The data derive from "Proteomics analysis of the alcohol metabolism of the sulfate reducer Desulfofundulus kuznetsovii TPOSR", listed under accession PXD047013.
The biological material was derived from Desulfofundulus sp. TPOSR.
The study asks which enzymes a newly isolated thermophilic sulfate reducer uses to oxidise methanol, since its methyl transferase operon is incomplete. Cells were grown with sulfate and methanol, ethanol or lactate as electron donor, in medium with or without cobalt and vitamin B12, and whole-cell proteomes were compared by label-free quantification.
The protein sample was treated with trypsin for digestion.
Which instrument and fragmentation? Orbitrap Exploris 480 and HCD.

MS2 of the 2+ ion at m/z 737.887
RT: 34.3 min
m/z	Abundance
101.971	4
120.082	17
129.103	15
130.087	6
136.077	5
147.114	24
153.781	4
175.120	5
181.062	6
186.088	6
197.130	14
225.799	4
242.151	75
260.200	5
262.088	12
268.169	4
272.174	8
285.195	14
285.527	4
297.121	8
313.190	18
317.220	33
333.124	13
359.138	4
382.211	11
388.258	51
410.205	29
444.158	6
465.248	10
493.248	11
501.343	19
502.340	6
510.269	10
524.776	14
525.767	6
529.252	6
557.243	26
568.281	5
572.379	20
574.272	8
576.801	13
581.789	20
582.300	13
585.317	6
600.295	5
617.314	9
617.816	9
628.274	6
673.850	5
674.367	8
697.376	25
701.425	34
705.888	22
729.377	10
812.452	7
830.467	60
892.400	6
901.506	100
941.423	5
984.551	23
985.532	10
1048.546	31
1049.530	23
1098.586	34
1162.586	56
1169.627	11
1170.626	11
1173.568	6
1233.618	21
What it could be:
1) AGLANM[Oxidation]AEEALAGLK | 0.99
Mods: oxidation on M6
Bonds covered: 13 of 14
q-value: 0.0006
Precursor neutral mass: 1473.759 Da
Order not fixed by the main ion series: A1-G2
Peak assignments: y(1)-H2O = 129.103 | y(1)-NH3 = 130.087 | y(1) = 147.114 | internal AN = 186.088 | b(3) = 242.151 | y(2) = 260.200 | internal NM[Oxidation] = 262.088 | a(4) = 285.195 | b(4) = 313.190 | y(3) = 317.220 | internal ANM[Oxidation] = 333.124 | y(4) = 388.258 | b(5)-NH3 = 410.205 | y(5) = 501.343 | b(6)-CH4SO = 510.269 | y(10)²⁺ = 524.776 | b(6)-NH3 = 557.243 | y(6) = 572.379 | b(6) = 574.272 | y(11)²⁺ = 581.789 | y(12)-CH4SO²⁺ = 585.317 | y(12)²⁺ = 617.314 | y(12)²⁺ 13C = 617.816 | b(7)-NH3 = 628.274 | y(13)²⁺ = 673.850 | y(7) = 701.425 | p-CH4SO²⁺ = 705.888 | p-NH3²⁺ = 729.377 | y(8)-H2O = 812.452 | y(8) = 830.467 | y(9) = 901.506 | y(10) = 1048.546 | y(11)-CH4SO = 1098.586 | y(11) = 1162.586 | y(12)-CH4SO = 1169.627 | y(12)-CH4SO 13C = 1170.626 | y(12) = 1233.618